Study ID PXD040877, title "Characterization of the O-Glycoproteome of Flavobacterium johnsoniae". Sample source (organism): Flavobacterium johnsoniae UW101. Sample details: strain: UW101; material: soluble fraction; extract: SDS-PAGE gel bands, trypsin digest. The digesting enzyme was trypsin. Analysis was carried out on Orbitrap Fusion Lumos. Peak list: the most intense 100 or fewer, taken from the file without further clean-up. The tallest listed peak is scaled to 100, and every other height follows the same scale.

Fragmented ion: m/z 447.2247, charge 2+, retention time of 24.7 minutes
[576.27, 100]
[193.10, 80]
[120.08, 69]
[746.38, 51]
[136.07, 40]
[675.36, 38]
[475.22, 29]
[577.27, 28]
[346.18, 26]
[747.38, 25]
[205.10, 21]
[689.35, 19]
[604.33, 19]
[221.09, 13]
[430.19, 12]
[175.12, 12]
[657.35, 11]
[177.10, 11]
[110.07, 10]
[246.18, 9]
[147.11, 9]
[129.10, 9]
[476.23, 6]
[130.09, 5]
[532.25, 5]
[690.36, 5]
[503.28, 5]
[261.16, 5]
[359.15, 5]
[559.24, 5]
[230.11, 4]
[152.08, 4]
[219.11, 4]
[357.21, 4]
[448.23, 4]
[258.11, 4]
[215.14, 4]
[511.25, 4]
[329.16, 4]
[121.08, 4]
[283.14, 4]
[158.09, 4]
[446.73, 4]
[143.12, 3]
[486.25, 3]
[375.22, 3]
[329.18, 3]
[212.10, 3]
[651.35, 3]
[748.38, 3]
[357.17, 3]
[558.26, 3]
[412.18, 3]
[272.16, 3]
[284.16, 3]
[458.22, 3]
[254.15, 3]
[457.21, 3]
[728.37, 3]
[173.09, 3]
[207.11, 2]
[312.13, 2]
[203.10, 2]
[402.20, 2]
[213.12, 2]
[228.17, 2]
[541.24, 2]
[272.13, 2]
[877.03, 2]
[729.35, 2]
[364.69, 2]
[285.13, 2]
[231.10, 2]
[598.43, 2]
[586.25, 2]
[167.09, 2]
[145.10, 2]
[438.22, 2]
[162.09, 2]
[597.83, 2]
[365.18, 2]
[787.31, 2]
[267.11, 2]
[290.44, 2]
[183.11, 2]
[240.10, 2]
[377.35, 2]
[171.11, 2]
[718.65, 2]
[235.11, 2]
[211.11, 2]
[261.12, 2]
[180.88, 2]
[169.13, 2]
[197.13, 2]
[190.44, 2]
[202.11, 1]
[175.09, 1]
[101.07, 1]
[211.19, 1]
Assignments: 175.12 is y1 | 346.18 is y3 | 475.22 is y4 | 576.27 is y5 | 689.35 is y6 | 746.38 is y7 | 205.10 is b2 | 158.09 is y1-NH3 | 272.13 is y2-NH3 | 329.16 is y3-NH3 | 457.21 is y4-H2O | 558.26 is y5-H2O | 559.24 is y5-NH3 | 728.37 is y7-H2O | 729.35 is y7-NH3 | 364.69 is y7-H2O^2 | 177.10 is a2 | 438.22 is p-H2O^2 | 143.12 is int GI-CO | 171.11 is int GI | 197.13 is int IT-H2O | 203.10 is int TE-CO | 215.14 is int IT | 231.10 is int TE | 254.15 is int GIT-H2O | 272.16 is int GIT | 120.08 is imm. F | 121.08 is imm. F M+1 | 476.23 is y4 M+1 | 577.27 is y5 M+1 | 690.36 is y6 M+1 | 747.38 is y7 M+1 | 748.38 is y7 M+2
Suggested sequence: FGITEGNR
Est. probability: 99%
Other contenders: nothing close
PTMs: none
Calculated monoisotopic mass: 892.4403 Da
Error: -6.1 ppm
Protein: Beta-hexosaminidase bacterial type N-terminal domain-containing protein (Fjoh_4076, A5FCJ1)
Location: 531-538